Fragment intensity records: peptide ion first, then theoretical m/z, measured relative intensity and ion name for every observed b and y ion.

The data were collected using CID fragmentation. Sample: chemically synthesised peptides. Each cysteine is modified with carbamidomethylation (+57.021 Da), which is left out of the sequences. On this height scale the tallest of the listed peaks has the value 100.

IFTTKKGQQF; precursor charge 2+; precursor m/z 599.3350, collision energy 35
937.510	84 y8
904.525	20 b8
836.462	36 y7
776.466	2 b7
735.415	22 y6
719.445	7 b6
607.320	18 y5
591.350	9 b5
542.793	100 y9++
516.795	44 b9++
479.225	4 y4
469.259	98 y8++
463.255	7 b4
452.766	38 b8++
368.211	4 y6++
362.207	9 b3
360.226	4 b6++
296.179	9 b5++
294.145	9 y2
261.160	18 b2

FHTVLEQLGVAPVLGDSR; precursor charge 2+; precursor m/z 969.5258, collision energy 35
1763.933	3 b17
1676.901	7 b16
1653.917	9 y16
1552.869	9 y15
1504.852	7 b14
1453.801	14 y14
1391.768	8 b13
1340.717	16 y13
1211.674	17 y12
1195.647	73 b11
1124.610	76 b10
1083.616	24 y11
1025.542	19 b9
913.510	18 y9
895.992	5 y17++
882.470	1 b17++
855.436	22 b7
838.954	3 b16++
827.462	2 y16++
814.442	100 y8
781.440	4 b15++
776.938	1 y15++
743.405	86 y7
727.377	14 b6
646.854	2 b12++
646.352	3 y6
598.335	7 b5
547.283	11 y5
485.769	2 y10++
485.251	2 b4
434.199	6 y4
386.182	4 b3
377.178	2 y3
285.135	4 b2

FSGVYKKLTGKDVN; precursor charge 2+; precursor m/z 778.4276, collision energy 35
1324.726	3 b12
1209.699	2 b11
1165.658	9 y10
1081.604	2 b10
1024.583	4 b9
1002.594	4 y9
923.535	8 b8
874.499	5 y8
810.451	2 b7
746.404	18 y7
712.401	100 b13++
682.356	10 b6
662.867	37 b12++
661.377	7 y12++
633.320	7 y6
605.353	15 b11++
583.332	3 y10++
554.261	5 b5
532.273	3 y5
347.156	1 y3
292.129	6 b3

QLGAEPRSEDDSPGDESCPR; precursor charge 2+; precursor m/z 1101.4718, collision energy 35
1703.693	2 y15
1683.709	2 b16
1554.667	12 b15
1450.539	2 y13
1285.566	2 b12
1234.464	5 y11
1198.533	35 b11
1119.437	34 y10
1083.506	44 b10
1037.443	3 y19++
1004.410	100 y9
980.901	7 y18++
968.480	3 b9
952.390	1 y17++
917.378	8 y8
852.350	59 y15++
820.325	6 y7
752.405	1 b7
648.277	41 y5
519.234	9 y4

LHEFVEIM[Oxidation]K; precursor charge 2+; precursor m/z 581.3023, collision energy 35
1015.492	8 b8
911.454	100 y7
868.456	7 b7
782.412	37 y6
755.372	12 b6
635.343	12 y5
626.330	10 b5
536.275	12 y4
527.261	8 b4
524.760	67 y8++
508.250	2 b8++
434.732	8 b7++
407.232	10 y3
380.193	25 b3
294.148	4 y2
251.150	48 b2

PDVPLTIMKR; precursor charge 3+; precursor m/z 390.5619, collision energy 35
858.523	6 y7
761.470	3 y6
736.424	2 b7
648.386	19 y5
623.340	13 b6
547.338	28 y4
536.813	44 y9++
522.292	16 b5
498.283	1 b9++
479.299	51 y8++
434.254	54 y3
429.765	100 y7++
409.208	11 b4
381.239	12 y6++
324.697	17 y5++
312.155	23 b3
303.214	16 y2
274.173	19 y4++
217.631	6 y3++
213.087	28 b2
175.119	11 y1

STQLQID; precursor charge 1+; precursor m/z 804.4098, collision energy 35
671.372	100 b6
616.330	5 y5
558.288	33 b5
488.271	4 y4
430.230	13 b4
375.187	6 y3
317.146	5 b3

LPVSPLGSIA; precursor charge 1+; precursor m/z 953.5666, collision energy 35
864.519	100 b9
840.483	14 y9
751.435	34 b8
743.430	2 y8
664.403	15 b7
644.361	53 y7
607.381	21 b6
557.329	76 y6
494.297	10 b5
397.245	4 b4
310.213	2 b3

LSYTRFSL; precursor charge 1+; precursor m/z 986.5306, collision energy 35
873.446	100 y7
855.436	25 b7
786.414	7 y6
768.404	9 b6
623.351	5 y5
621.336	29 b5
522.303	2 y4
465.234	4 b4

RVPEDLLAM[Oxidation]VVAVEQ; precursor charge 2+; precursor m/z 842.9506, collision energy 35
1538.825	14 b14
1429.724	9 y13
1409.782	88 b13
1310.714	36 b12
1239.677	70 b11
1203.629	1 y11
1140.608	24 b10
1088.602	3 y10
1041.540	18 b9
975.518	4 y9
894.504	16 b8
862.434	8 y8
823.467	22 b7
791.397	12 y7
769.916	90 b14++
710.383	8 b6
705.395	100 b13++
655.860	94 b12++
644.361	7 y6
620.342	29 b11++
597.299	6 b5
570.808	9 b10++
545.293	9 y5
521.273	3 b9++
482.272	3 b4
447.756	3 b8++
446.225	20 y4
375.187	9 y3
276.119	10 y2
256.177	2 b2

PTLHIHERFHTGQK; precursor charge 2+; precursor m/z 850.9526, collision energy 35
1389.714	5 y11
1369.712	10 b11
1268.665	52 b10
1252.655	43 y10
1139.570	100 y9
1131.606	14 b9
1002.512	38 y8
984.537	29 b8
873.469	62 y7
828.436	95 b7
802.426	24 y13++
777.900	76 b13++
751.902	19 y12++
717.368	19 y6
713.871	14 b12++
699.394	38 b6
695.360	43 y11++
685.360	5 b11++
634.836	5 b10++
570.299	10 y5
562.335	29 b5
501.759	5 y8++
449.251	48 b4
433.241	24 y4
332.193	19 y3

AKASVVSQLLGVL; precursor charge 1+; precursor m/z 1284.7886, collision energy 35
1153.694	100 b12
1054.625	11 b11
997.604	25 b10
884.520	9 b9
771.436	3 b8
556.345	2 b6

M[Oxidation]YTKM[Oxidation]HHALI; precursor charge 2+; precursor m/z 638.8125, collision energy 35
966.519	6 y8
961.402	1 b7
865.471	4 y7
824.343	4 b6
737.376	5 y6
687.284	1 b5
590.341	89 y5
573.265	100 b9++
540.249	6 b4
516.723	55 b8++
483.763	3 y8++
481.205	19 b7++
453.282	6 y4
412.154	2 b3
311.106	2 b2